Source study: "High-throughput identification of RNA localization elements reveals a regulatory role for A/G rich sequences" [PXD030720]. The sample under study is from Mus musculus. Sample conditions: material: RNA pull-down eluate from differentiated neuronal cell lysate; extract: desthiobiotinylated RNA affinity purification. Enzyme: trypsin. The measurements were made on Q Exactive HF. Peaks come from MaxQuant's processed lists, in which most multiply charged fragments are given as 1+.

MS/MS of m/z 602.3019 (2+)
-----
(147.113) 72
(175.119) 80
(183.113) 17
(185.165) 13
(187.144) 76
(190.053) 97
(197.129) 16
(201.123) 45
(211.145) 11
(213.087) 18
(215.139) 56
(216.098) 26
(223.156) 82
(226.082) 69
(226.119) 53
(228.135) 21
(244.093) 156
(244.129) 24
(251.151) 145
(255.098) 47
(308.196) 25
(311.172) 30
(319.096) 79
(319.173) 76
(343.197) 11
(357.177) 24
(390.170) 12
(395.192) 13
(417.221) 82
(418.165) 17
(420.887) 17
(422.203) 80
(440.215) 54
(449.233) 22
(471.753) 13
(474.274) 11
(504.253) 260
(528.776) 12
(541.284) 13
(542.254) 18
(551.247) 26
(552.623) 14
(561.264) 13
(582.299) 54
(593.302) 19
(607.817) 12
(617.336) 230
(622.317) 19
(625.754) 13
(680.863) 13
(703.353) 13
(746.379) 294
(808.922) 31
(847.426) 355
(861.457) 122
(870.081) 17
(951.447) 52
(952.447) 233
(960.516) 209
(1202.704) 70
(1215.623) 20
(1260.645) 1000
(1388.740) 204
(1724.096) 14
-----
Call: ENLTELSGGQR [very high, 99%]
Formula: C48H82N16O20 | Calculated mass: 1202.5891 Da | Precursor mass error: +0.1 ppm | Bonds covered: 7 of 10 | Protein: Structural maintenance of chromosomes protein 2 (Smc2, Q8CG48) | Order taken from the database: E1-N2, G8-Q10
Assigned peaks: 175.119: y1, 417.221: y4, 504.253: y5, 617.336: y6, 746.379: y7, 847.426: y8, 960.516: y9, 244.093: b2, 357.177: b3, 471.753: y9-18^2, 528.776: y10-18^2, 226.082: b2-18, 440.215: b4-18, 216.098: a2, 593.302: parent-18^2